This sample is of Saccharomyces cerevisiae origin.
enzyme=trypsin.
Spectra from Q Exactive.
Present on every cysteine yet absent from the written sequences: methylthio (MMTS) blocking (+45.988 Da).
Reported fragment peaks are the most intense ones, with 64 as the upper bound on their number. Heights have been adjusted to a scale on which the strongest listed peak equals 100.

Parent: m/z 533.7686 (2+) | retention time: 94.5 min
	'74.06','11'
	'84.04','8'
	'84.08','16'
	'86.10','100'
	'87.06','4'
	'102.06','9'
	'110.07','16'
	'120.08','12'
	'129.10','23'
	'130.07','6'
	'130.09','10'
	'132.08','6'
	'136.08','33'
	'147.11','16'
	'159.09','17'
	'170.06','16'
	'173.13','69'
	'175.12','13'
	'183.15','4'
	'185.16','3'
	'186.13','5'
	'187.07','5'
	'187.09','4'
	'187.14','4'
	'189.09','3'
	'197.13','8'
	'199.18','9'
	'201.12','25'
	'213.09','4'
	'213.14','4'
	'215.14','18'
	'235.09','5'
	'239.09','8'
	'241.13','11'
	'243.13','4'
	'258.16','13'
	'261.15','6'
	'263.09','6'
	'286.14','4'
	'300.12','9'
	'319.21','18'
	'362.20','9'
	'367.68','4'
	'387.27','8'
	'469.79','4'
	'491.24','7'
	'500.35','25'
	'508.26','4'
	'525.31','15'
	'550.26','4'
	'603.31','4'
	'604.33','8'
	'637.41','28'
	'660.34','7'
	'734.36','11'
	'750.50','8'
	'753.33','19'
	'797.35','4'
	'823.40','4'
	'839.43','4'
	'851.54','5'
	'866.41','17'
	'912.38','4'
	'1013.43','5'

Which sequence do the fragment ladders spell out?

The neutral mass is 1065.523 Da for the 2+ precursor at m/z 533.7686.

y ions: C-terminus first, starting mass water plus a proton (19.018):
y1 147.11: +128.09 = K
y2 261.15: +114.04 = N
y3 362.20: +101.05 = T
y4 491.24: +129.04 = E
y5 604.33: +113.09 = L/I
y6 753.33: +149.00 = C(+45.99)
y7 866.41: +113.08 = L/I
Whole peptide (MH+) minus the last y ion: 200.12 = a gap (could be L/I + S, or T + V, in either order)

Reading, N- to C-terminus: [200.12 Da]LCLETNK (unresolved stretches are given as masses). I and L are not distinguished.

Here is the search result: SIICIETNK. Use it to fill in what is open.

200.12 = SI (calculated 200.116)
The peptide's calculated mass is 1065.520 Da.

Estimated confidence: very strong, 99%
Ions assigned: 74.06 = immonium T, 84.04 = immonium E-18, 84.08 = immonium K-17, 86.10 = immonium L/I, 87.06 = immonium N, 102.06 = immonium E, 129.10 = y_1-18, 130.09 = y_1-17, 147.11 = y_1, 173.13 = a_2, 201.12 = b_2, 261.15 = y_2, 362.20 = y_3, 491.24 = y_4, 604.33 = y_5, 753.33 = y_6, 866.41 = y_7